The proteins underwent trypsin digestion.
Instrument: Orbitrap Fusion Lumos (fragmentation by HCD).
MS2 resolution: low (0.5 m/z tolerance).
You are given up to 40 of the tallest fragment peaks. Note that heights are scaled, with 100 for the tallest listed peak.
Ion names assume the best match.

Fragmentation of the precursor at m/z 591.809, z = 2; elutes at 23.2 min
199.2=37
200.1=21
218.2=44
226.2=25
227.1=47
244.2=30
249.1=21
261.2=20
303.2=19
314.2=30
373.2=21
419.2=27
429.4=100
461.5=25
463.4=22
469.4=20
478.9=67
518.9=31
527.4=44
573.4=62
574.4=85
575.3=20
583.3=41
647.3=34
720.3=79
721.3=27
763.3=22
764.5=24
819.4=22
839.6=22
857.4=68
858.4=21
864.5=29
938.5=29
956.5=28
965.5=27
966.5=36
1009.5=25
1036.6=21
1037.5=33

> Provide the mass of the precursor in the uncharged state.
Taking the proton mass 1.00728 off the m/z and then multiplying by 2 gives 1181.603 Da.

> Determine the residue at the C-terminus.
Lysine [K].

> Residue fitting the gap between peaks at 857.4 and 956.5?
For a gap of 99.1, the match is valine (V), with residue mass 99.1.

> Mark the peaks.
* 429.4 = y8²⁺
* 720.3 = y7
* 857.4 = y8
* 478.9 = y9²⁺
* 227.1 = b2
* 583.3 = p-H2O²⁺
* 199.2 = a2
* 518.9 = b10²⁺
* 244.2 = y2-NH3
* 938.5 = y9-H2O
* 956.5 = y9
* 419.2 = y4
* 721.3 = y7 isotope
* 764.5 = b7
* 463.4 = b4
* 1036.6 = b10
* 858.4 = y8 isotope
* 261.2 = y2

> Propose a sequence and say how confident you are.
  LLVHGEDTGNK [0.99]

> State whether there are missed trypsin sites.
No.

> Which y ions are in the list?
y2, y4, y7, y8 and y9.

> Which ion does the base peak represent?
mz=429.4; ion=y8²⁺; description=the last 8 residues (HGEDTGNK), charge 2+